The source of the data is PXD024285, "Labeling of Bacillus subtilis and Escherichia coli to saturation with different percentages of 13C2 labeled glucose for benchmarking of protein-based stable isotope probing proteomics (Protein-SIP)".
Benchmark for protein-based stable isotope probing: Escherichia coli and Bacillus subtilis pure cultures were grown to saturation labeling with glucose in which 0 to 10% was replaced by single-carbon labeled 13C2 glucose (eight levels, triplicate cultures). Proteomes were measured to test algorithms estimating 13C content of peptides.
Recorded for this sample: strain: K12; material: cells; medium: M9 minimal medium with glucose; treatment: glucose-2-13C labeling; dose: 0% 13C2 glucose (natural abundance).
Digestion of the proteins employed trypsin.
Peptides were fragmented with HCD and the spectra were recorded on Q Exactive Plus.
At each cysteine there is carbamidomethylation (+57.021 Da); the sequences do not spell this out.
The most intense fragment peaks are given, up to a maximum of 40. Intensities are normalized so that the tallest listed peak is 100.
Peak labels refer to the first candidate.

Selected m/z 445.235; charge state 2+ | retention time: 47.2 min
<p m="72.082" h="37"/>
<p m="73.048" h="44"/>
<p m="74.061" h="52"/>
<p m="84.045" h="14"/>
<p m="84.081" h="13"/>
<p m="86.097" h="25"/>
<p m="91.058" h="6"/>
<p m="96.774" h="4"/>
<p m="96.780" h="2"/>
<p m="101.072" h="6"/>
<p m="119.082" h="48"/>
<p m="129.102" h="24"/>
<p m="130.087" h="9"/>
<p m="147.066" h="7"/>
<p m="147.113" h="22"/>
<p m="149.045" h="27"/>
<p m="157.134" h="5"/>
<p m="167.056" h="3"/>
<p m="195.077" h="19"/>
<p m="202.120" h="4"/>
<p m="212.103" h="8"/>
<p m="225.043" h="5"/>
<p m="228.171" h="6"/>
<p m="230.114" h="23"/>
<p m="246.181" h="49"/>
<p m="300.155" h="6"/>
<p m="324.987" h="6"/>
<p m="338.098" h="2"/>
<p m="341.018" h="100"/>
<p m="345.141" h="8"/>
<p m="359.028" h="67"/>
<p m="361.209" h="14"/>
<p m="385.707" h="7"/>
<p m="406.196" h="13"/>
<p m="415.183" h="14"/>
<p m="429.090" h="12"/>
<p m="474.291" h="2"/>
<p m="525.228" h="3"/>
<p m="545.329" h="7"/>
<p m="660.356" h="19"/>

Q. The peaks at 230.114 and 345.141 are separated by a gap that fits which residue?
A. gap=115.027; residue=aspartate (D); residue mass=115.027

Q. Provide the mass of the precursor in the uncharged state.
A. M = (m/z − 1.00728) × 2 = 888.455 Da.

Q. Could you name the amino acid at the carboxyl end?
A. K (lysine).

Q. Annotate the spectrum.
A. 74.061 is a1; 246.181 is y2; 72.082 is immonium V; 86.097 is immonium L/I; 129.102 is y1-18; 230.114 is b2; 147.113 is y1; 660.356 is y6; 84.045 is immonium Q-17; 415.183 is internal DAID; 361.209 is y3; 84.081 is immonium K-17; 130.087 is y1-17; 212.103 is b2-18; 345.141 is b3; 385.707 is y7-18(2+); 545.329 is y5; 101.072 is immonium Q; 300.155 is internal DAI; 228.171 is y2-18; 202.120 is a2; 474.291 is y4

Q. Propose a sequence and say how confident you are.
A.
* TQDAIDVK, probability 99%

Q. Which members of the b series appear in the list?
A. b2 and b3.

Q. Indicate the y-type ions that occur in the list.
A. y1, y2, y3, y4, y5 and y6.

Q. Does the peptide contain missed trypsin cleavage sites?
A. None were missed.

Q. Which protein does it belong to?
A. HTH-type transcriptional regulator IscR (iscR, P0AGL0, Escherichia coli), residues 152 to 159.